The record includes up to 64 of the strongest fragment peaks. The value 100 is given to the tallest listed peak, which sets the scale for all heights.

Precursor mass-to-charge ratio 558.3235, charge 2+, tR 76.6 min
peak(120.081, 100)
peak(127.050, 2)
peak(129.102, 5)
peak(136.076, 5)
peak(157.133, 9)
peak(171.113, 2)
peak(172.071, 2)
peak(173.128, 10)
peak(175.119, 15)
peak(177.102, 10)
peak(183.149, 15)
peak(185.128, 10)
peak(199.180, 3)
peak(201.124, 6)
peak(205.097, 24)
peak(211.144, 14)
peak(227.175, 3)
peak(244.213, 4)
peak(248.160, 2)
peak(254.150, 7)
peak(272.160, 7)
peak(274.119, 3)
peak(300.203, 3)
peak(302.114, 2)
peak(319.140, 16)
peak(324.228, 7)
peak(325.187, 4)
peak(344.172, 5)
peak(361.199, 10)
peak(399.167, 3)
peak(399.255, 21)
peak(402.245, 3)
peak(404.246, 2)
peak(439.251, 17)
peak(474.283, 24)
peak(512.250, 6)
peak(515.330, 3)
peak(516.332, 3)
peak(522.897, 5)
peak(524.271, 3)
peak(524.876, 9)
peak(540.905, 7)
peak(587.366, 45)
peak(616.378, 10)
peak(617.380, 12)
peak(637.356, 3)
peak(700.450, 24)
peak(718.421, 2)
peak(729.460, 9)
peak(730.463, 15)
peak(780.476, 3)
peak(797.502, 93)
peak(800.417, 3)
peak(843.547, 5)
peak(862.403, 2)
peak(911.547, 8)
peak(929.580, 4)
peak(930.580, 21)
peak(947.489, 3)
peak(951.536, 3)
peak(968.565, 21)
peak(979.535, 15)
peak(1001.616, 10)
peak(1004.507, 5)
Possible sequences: {"FGNPLIIWR": "99%"}
Modifications: none
Molecular formula: C55H82N14O11
Calculated monoisotopic mass: 1114.6287 Da
Precursor error: +3.3 ppm
From protein: Galactose-inhibitable lectin small subunit, putative (EHI_159870, B1N2V4)
Location: 124-132
Protein's organism: Entamoeba histolytica
Measured neutral mass: 1114.632 Da
Ions assigned:
120.081,imm F
172.071,internal GN
175.119,y1
177.102,a2
183.149,internal PL-CO
199.180,internal LI-CO
205.097,b2
211.144,internal PL
227.175,internal LI
302.114,b3-NH3
319.140,b3
324.228,internal PLI
325.187,internal NPL
344.172,y2-NH3
361.199,y2
399.167,b4-NH3
399.255,y6^2
474.283,y3
512.250,b5-NH3
587.366,y4
700.450,y5
780.476,y6-NH3
797.502,y6
911.547,y7
951.536,y8-NH3
968.565,y8
Apparently also in the isolation window: IASILTLINR [z=2] - b2 185.128, b3 272.160, y3 402.245, y4 515.330, y5 616.378, y6 729.460, y8 929.580

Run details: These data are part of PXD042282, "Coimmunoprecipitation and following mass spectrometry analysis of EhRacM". Origin (species): Entamoeba histolytica HM-1:IMSS. Sample conditions: strain: HM-1:IMSS; material: trophozoites; genotype: HA-EhRacM overexpression; treatment: DSP crosslinking; medium: BIS medium; extract: anti-HA co-immunoprecipitation eluate. Proteolysis: trypsin. The mass spectrometer used for acquisition was Orbitrap Fusion Lumos.